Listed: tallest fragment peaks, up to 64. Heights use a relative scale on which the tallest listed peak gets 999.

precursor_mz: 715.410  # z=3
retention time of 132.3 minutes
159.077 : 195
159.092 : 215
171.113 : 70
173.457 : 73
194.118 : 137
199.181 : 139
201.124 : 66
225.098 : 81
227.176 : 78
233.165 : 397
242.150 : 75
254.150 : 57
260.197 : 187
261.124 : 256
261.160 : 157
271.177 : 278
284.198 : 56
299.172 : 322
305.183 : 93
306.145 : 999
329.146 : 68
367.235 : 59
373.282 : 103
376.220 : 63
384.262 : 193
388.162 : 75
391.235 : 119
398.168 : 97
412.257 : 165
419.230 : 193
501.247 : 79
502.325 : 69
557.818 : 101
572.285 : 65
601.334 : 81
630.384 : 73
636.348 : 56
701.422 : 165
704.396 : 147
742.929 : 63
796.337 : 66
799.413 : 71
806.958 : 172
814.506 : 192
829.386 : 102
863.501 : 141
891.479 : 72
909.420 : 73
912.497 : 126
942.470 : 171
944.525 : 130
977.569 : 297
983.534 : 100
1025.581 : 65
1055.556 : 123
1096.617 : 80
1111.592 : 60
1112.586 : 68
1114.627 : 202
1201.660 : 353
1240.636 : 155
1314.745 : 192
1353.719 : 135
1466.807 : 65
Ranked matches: {"SAFIIGAGIISHYLAQELLK": 0.99}
Monoisotopic mass: 2143.2041 Da; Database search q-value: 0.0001; From protein: Trk system potassium uptake protein TrkA (trkA, D5RB08); Position in protein: 230-249; Neutral mass: 2143.208 Da; Stretches of unproven order: S1-A2, G6-A7, G8-I9, L19-K20
What each peak is:
159.077 : 195 [b2]
159.092 : 215 [?]
171.113 : 70 [internal IG]
173.457 : 73 [?]
194.118 : 137 [?]
199.181 : 139 [internal II-CO]
201.124 : 66 [internal IS]
225.098 : 81 [internal SH]
227.176 : 78 [internal II]
233.165 : 397 [internal FI-CO]
242.150 : 75 [internal IGA]
254.150 : 57 [?]
260.197 : 187 [y2]
261.124 : 256 [?]
261.160 : 157 [internal FI]
271.177 : 278 [?]
284.198 : 56 [internal IIG]
299.172 : 322 [internal IGAG]
305.183 : 93 [?]
306.145 : 999 [b3]
329.146 : 68 [internal AQE]
367.235 : 59 [?]
373.282 : 103 [y3]
376.220 : 63 [?]
384.262 : 193 [?]
388.162 : 75 [internal SHY]
391.235 : 119 [a4]
398.168 : 97 [?]
412.257 : 165 [?]
419.230 : 193 [b4]
501.247 : 79 [internal ISHY]
502.325 : 69 [y4]
557.818 : 101 [y9²⁺]
572.285 : 65 [?]
601.334 : 81 [y10²⁺]
630.384 : 73 [y5]
636.348 : 56 [?]
701.422 : 165 [y6]
704.396 : 147 [?]
742.929 : 63 [y13²⁺]
796.337 : 66 [?]
799.413 : 71 [?]
806.958 : 172 [y15²⁺]
814.506 : 192 [y7]
829.386 : 102 [?]
863.501 : 141 [y16²⁺]
891.479 : 72 [?]
909.420 : 73 [?]
912.497 : 126 [?]
942.470 : 171 [?]
944.525 : 130 [?]
977.569 : 297 [y8]
983.534 : 100 [?]
1025.581 : 65 [?]
1055.556 : 123 [?]
1096.617 : 80 [y9-H2O]
1111.592 : 60 [?]
1112.586 : 68 [?]
1114.627 : 202 [y9]
1201.660 : 353 [y10]
1240.636 : 155 [?]
1314.745 : 192 [y11]
1353.719 : 135 [?]
1466.807 : 65 [?]

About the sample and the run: This sample is of Fusobacterium nucleatum subsp. nucleatum ATCC 23726 origin. Conditions of this sample: strain: ATCC 23726; material: cells; genome: NZ_CP028109.1. Cleaved with trypsin. The measurements used Orbitrap Fusion as the mass spectrometer and HCD for fragmentation.